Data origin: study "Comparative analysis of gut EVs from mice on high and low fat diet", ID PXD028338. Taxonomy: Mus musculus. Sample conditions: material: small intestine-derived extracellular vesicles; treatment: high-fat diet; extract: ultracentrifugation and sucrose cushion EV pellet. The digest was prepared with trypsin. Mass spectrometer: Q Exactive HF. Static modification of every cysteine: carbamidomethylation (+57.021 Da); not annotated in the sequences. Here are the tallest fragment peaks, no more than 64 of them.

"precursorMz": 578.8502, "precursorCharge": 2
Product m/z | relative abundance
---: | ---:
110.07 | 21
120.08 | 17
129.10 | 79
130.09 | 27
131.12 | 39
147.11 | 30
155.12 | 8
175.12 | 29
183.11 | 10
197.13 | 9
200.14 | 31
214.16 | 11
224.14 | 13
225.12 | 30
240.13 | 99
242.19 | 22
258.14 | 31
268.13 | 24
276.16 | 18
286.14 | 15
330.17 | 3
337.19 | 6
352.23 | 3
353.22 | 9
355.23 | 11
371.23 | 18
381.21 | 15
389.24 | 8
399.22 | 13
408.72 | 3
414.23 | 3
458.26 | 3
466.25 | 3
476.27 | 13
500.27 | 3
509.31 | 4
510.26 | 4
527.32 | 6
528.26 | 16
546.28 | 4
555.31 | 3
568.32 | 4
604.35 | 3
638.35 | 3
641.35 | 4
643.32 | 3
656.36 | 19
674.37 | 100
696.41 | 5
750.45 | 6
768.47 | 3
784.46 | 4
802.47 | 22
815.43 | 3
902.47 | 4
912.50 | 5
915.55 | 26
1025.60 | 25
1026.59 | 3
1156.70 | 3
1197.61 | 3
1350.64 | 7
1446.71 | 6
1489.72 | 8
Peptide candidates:
1. IQLKPTSIEK: almost certain, 99%
Calculated mass: 1155.6863 Da; Precursor error: -0.4 ppm; Share of listed intensity explained: 61%; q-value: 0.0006; Protein: Mannose-1-phosphate guanylyltransferase catalytic subunit beta (Gmppb, Q8BTZ7); Protein's organism: Mus musculus; Precursor neutral mass: 1155.686 Da; Order taken from the database: I1-Q2, P5-T6
Ions assigned: 129.10 y1-H2O, 130.09 y1-NH3, 147.11 y1, 214.16 a2, 224.14 b2-H2O, 225.12 b2-NH3, 242.19 internal LK, 258.14 y2-H2O, 268.13 internal PTS-H2O, 276.16 y2, 286.14 internal PTS, 330.17 internal SIE, 355.23 b3, 371.23 y3-H2O, 389.24 y3, 399.22 internal PTSI, 414.23 internal KPTS, 458.26 y4-H2O, 476.27 y4, 528.26 internal PTSIE, 656.36 y6-H2O, 674.37 y6, 750.45 b7-H2O, 768.47 b7, 784.46 y7-H2O, 802.47 y7, 915.55 y8, 1025.60 y9-H2O, 1026.59 y9-NH3, 1156.70 parent